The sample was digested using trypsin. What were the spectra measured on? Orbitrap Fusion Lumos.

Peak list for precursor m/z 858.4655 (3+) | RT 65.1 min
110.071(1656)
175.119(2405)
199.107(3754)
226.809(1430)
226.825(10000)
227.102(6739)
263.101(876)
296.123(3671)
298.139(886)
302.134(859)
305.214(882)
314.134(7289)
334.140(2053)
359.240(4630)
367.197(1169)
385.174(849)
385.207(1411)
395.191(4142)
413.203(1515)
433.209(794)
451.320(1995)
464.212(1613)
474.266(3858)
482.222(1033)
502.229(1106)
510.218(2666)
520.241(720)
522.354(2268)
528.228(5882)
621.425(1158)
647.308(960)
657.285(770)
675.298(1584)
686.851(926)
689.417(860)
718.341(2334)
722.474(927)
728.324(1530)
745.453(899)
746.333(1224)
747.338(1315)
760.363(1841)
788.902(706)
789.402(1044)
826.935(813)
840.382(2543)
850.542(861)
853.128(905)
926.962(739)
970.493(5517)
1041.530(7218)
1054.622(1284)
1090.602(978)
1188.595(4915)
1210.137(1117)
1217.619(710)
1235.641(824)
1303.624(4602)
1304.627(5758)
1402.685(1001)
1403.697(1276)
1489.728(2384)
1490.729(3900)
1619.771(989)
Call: (+42.01)-VDK(+304.21)SQETTHFGFQTVAK(+304.21) [0.90]
Modified residues: acetylation on the N-terminus, a TMTpro tag on K3 and a TMTpro tag on K17 | Elemental formula: C103[13C]14H183N25[15N]4O35 | Theoretical neutral mass: 2572.3782 Da | Precursor error: -1.4 ppm | Bond coverage: 10 of 16 | Order not fixed by the main ion series: V1-K3, S4-T8
Fragment assignments: 110.071 [imm. H], 305.214 [whole tag], 451.320 [y1], 522.354 [y2], 621.425 [y3], 686.851 [b9^2+], 689.417 [b3], 722.474 [y4], 788.902 [b11^2+], 789.402 [b11^2+ isotope], 826.935 [y12-NH3^2+], 850.542 [y5], 1054.622 [y7], 1235.641 [b8]